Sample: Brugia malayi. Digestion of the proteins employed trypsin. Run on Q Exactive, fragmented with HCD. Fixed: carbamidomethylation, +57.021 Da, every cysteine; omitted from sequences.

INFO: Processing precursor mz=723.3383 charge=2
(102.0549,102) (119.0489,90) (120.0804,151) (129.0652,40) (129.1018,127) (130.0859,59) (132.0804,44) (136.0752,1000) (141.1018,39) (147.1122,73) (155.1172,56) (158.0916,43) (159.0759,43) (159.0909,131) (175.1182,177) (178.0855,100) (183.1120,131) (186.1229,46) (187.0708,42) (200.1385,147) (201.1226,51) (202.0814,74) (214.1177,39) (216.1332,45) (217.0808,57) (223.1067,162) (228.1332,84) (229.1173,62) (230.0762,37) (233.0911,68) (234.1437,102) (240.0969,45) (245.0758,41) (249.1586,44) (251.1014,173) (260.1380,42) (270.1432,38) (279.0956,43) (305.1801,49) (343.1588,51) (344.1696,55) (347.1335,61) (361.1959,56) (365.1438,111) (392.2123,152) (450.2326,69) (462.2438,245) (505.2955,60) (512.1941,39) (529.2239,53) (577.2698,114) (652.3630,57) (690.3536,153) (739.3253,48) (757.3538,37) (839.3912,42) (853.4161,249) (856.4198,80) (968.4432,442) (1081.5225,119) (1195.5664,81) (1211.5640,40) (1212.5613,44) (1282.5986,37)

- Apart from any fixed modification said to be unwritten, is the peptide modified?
  No, none.

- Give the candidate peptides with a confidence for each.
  {"YSNIDYLDTWR": 0.99}

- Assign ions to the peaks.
  175.1182: y1
361.1959: y2
462.2438: y3
577.2698: y4
690.3536: y5
853.4161: y6
968.4432: y7
1081.5225: y8
1195.5664: y9
1282.5986: y10
251.1014: b2
365.1438: b3
158.0916: y1-NH3
344.1696: y2-NH3
233.0911: b2-H2O
347.1335: b3-H2O
223.1067: a2
200.1385: NI-CO internal
201.1226: ID-CO internal
202.0814: SN internal
217.0808: DT internal
228.1332: NI internal
229.1173: ID internal
279.0956: DY internal
343.1588: NID internal
136.0752: Imm-Y
159.0909: Imm-W

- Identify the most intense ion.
  m/z: 136.0752 | Ion: Imm-Y | Description: the immonium ion of tyrosine

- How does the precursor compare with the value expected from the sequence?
  The calculated m/z equals 723.3384; accordingly, the error equals -0.2 ppm.

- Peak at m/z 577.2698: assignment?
  The ion y4 accounts for m/z 577.2698: the last 4 residues (DTWR), charge 1+.